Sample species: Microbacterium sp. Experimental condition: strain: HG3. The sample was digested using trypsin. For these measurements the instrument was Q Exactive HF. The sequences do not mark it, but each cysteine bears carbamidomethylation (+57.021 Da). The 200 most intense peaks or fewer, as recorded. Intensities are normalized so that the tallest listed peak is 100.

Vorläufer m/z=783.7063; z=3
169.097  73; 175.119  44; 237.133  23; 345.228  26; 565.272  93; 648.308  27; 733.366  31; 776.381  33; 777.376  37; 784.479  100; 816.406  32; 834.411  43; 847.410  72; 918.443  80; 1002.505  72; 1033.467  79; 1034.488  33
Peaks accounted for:
175.12: y1 +R
648.31: y5
776.38: y6 +Q
847.41: y7 +A
918.44: y8 +A
1033.47: y9 +D
237.13: b2 +VH
565.27: b6
733.37: b8 +PA
834.41: b9 +T
1002.51: b11 +PA
816.41: b9-H2O
169.10: internal AP
Peptide: VHAGEAPATPAWQDAAQDMLNR 99%
Elemental formula: C100H153N31O33S
Intensity explained: 78%
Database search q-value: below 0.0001
Observed mass: 2348.097 Da